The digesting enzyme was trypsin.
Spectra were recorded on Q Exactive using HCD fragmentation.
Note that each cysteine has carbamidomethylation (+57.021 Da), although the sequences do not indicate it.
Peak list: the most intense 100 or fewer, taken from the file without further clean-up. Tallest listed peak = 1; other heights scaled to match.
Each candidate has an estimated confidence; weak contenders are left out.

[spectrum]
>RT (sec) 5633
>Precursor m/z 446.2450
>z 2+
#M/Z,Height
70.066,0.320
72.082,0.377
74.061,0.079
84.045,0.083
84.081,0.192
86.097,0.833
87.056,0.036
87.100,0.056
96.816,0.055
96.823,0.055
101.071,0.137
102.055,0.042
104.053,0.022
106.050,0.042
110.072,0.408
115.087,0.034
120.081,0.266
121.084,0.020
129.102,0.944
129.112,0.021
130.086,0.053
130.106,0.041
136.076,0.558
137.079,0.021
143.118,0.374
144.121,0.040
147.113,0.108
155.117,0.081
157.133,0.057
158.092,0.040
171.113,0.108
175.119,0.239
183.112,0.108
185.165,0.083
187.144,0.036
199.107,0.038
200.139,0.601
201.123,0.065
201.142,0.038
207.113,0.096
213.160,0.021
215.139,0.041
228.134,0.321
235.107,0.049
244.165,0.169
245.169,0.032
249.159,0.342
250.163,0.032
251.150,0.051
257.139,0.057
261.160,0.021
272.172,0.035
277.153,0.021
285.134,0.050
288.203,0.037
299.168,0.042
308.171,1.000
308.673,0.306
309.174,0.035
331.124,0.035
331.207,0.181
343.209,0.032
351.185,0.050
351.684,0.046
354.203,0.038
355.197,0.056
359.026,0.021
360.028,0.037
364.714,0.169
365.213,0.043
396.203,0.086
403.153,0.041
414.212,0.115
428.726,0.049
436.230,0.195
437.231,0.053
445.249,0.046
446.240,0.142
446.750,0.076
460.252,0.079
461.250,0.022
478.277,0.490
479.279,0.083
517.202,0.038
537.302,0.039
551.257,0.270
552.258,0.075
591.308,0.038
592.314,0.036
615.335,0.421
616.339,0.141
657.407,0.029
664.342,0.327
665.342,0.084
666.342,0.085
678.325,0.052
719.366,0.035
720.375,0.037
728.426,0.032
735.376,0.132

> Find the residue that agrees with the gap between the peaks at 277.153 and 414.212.
With a residue mass of 137.059, histidine (H) matches the gap of 137.059.

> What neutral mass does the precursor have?
M = (m/z − 1.00728) × 2 = 890.475 Da.

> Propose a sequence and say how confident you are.
- YLHFGVR (prob. 95%)

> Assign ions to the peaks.
308.171 [y5++], 86.097 [immonium L/I], 136.076 [immonium Y], 478.277 [y4+], 615.335 [y5+], 110.072 [immonium H], 72.082 [immonium V], 249.159 [a2+], 308.673 [y5++ iso1], 120.081 [immonium F], 175.119 [y1+], 331.207 [y3+], 364.714 [y6++], 616.339 [y5+ iso1], 414.212 [b3+], 396.203 [b3-H2O+], 479.279 [y4+ iso1], 257.139 [internal HF-CO], 87.100 [immonium L/I iso1], 251.150 [internal LH], 285.134 [internal HF], 365.213 [y6++ iso1], 158.092 [y1-NH3+], 309.174 [y5++ iso2], 250.163 [a2+ iso1], 728.426 [y6+], 277.153 [b2+], 129.112 [immonium R], 137.079 [immonium Y iso1], 121.084 [immonium F iso1]

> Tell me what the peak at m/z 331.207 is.
m/z 331.207 is y3+: the last 3 residues (GVR), charge 1+.

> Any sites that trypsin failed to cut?
No missed cleavages.